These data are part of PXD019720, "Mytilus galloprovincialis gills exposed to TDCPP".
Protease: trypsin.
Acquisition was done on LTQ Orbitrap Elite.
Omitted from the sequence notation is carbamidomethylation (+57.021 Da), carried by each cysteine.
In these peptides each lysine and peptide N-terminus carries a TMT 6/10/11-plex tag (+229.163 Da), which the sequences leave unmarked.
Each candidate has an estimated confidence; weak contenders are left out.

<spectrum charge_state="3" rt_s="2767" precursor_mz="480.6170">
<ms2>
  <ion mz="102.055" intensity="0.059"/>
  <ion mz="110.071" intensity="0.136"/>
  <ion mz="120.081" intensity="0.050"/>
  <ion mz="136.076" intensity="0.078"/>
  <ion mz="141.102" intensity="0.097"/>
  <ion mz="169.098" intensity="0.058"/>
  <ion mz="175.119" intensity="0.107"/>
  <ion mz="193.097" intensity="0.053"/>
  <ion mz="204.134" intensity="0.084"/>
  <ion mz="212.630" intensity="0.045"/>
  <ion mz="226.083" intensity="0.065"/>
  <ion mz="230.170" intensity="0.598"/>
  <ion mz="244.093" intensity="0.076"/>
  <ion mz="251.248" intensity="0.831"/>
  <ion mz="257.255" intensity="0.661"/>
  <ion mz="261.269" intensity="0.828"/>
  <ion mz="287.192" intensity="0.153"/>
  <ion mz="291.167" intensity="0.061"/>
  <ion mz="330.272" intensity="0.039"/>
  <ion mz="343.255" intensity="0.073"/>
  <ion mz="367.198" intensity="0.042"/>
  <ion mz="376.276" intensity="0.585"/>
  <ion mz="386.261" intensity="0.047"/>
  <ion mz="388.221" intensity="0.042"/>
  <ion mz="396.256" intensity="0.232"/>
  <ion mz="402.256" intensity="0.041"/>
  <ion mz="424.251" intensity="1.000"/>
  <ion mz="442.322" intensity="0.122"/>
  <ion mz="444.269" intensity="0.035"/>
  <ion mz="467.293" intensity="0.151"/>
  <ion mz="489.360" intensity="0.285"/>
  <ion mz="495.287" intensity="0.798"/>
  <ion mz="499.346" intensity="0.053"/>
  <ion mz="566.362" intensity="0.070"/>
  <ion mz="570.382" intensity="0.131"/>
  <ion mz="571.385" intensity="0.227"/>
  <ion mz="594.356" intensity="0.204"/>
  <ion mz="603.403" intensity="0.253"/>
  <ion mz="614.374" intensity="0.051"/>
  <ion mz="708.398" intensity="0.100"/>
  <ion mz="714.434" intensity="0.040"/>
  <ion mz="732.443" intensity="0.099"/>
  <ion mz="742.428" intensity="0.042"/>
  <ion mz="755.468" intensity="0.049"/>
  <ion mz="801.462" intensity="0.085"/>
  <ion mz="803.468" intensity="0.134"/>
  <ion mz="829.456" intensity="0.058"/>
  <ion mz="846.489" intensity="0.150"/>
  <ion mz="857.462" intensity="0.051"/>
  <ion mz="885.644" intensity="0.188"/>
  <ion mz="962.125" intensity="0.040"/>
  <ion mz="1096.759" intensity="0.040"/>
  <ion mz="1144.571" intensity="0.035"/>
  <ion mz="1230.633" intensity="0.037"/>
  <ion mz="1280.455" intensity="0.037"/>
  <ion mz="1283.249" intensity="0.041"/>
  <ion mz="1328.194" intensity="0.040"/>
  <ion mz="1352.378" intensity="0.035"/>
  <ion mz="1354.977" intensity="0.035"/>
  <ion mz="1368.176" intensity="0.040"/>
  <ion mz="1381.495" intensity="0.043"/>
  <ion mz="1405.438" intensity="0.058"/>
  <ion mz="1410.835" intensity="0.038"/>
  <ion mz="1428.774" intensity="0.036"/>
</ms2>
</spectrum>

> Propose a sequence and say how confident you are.
GHAVNENLK
Probability correct: 99%

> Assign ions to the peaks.
102.055 immonium E, 110.071 immonium H, 212.630 b2++, 226.083 int NE-H2O, 230.170 whole tag, 244.093 int NE, 287.192 b1, 376.276 y1, 396.256 a2, 424.251 b2, 467.293 a3, 489.360 y2, 495.287 b3, 566.362 a4, 594.356 b4, 603.403 y3, 708.398 b5, 714.434 y4-H2O, 732.443 y4, 829.456 y5-NH3, 846.489 y5

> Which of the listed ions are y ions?
y1, y2, y3, y4 and y5.

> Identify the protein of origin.
ADP-ribosylhydrolase ARH1 (MGAL_10B043328, A0A8B6D5M1), residues 317 to 325; the same sequence is also encoded elsewhere (other genes: 1).

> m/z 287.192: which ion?
The signal at m/z 287.192 is annotated b1: the first residue (G), charge 1+.